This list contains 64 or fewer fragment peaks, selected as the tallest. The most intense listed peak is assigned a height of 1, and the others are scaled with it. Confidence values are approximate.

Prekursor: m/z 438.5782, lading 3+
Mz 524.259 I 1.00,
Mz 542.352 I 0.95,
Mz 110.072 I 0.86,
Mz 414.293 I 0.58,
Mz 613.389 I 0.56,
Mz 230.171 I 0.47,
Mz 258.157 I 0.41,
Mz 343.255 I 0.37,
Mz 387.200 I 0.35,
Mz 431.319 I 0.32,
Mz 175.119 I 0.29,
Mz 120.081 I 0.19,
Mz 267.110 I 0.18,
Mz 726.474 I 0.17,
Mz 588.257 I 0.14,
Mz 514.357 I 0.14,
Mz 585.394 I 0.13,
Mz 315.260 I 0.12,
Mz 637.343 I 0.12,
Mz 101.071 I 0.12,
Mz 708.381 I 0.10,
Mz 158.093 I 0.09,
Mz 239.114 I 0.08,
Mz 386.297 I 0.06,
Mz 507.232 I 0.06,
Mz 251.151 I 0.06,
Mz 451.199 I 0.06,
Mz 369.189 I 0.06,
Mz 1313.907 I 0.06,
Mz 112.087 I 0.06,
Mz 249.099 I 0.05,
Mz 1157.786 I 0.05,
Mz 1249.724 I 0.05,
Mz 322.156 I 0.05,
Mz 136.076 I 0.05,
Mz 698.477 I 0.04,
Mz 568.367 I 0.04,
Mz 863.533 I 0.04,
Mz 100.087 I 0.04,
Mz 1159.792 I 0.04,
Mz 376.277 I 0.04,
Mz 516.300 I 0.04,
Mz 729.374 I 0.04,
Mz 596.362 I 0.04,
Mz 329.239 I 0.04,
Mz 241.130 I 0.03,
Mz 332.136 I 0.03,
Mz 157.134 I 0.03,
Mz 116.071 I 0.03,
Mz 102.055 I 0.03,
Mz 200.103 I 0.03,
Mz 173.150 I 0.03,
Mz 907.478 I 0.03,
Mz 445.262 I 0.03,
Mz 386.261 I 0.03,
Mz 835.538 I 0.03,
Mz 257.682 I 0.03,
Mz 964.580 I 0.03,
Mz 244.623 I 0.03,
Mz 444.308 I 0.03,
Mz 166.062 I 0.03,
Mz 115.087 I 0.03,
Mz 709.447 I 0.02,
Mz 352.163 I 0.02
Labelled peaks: y1+ +R at 175.12 | y2+ +M(ox) at 322.16 | y3+ +E at 451.20 | y4+ +H at 588.26 | b1+ +(tmt)-L at 343.26 | b2+ +A at 414.29 | b3+ +Q at 542.35 | b4+ +A at 613.39 | b5+ +L at 726.47 | b6+ +H at 863.53 | y1-NH3+ at 158.09 | y2-CH4SO+ at 258.16 | y3-CH4SO+ at 387.20 | y4-CH4SO+ at 524.26 | y5-CH4SO+ at 637.34 | y6-CH4SO+ at 708.38 | y8-CH4SO+ at 907.48 | b4-NH3+ at 596.36 | b5-NH3+ at 709.45 | a1+ at 315.26 | a2+ at 386.30 | a3+ at 514.36 | a4+ at 585.39 | a5+ at 698.48 | a6+ at 835.54 | int. AQ at 200.10 | int. HE-CO at 239.11 | int. HE-H2O at 249.10 | int. LH at 251.15 | int. HE at 267.11 | immonium Q at 101.07 | immonium E at 102.06 | immonium H at 110.07 | immonium R-NH3 at 112.09 | tag ion at 230.17
ID: (tmt)-LAQALHEM(ox)R
Match probability: 0.99
Modifications: a TMT 6/10/11-plex tag on the N-terminus and oxidation on M8
Elemental formula: C53[13C]4H97N16[15N]O16S
Theoretical neutral mass: 1312.7124 Da
Share of listed intensity explained: 84%
Bond coverage: 8 of 8
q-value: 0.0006
Source protein: Lamin-B1 (LMNB1, P20700)
Residues: 242-250
Neutral mass: 1312.713 Da
Residues the ladder does not order: none

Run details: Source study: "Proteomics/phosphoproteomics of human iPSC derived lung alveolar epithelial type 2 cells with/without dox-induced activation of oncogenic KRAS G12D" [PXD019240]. Organism: Homo sapiens. Sample conditions: strain: iPSC line with NKX2-1 GFP and SFTPC tdTomato reporters; material: iPSC-derived alveolar epithelial type 2 cells; genotype: doxycycline-inducible KRAS G12D in AAVS1; extract: whole proteome; tmt mix: doxycycline vs vehicle. Digestion enzyme: trypsin. Which instrument? Q Exactive HF-X. Fragments with a clear isotope pattern were recalculated as singly charged ions.